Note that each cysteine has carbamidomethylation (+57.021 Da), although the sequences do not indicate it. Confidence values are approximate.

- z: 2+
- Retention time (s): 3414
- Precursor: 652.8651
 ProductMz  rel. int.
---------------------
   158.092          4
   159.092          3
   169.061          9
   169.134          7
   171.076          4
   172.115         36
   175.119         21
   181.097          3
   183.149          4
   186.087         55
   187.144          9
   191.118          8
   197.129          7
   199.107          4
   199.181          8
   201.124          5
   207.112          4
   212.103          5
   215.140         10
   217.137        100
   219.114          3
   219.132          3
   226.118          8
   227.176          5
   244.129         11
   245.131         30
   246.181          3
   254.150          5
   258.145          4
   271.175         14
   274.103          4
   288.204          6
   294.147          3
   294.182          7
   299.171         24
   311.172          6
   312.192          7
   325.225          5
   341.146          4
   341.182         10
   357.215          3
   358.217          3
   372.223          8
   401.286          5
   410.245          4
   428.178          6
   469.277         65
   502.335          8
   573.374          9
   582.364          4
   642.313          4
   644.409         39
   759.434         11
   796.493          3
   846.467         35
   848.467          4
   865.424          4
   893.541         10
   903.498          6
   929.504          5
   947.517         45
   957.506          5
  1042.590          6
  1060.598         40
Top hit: MILTSDAATILR, probability 99%
Intensity explained: 56%
Bond coverage: 10 of 11
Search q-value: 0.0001
From protein: T-complex protein 1 subunit theta (MMYC01_200270, A0A175WI89)
Precursor neutral mass: 1303.716 Da
Order taken from the database: M1-I2
Peak assignments:
175.12,y1 +R
288.20,y2 +L
401.29,y3 +I
502.34,y4 +T
573.37,y5 +A
644.41,y6 +A
759.43,y7 +D
846.47,y8 +S
947.52,y9 +T
1060.60,y10 +L
245.13,b2 +MI
358.22,b3 +L
158.09,y1-NH3
271.18,y2-NH3
929.50,y9-H2O
1042.59,y10-H2O
217.14,a2
187.14,LT-CO internal
197.13,LT-H2O internal
199.18,IL-CO internal
215.14,LT internal
226.12,AAT-H2O internal
227.18,IL internal
244.13,AAT internal
274.10,SDA internal
357.22,AATI internal

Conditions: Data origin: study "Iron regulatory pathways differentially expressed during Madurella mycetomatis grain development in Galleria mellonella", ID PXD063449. Organism: Madurella mycetomatis. Sample details: strain: MM55; material: mycelia; treatment: iron limitation; time: 7 days; medium: iron-deplete yeast nitrogen base with glucose and glutamine, pH 6.5; extract: SDS lysate, FASP tryptic digest. Proteins were proteolysed with trypsin. Mass spectrometer Q Exactive, fragmentation HCD.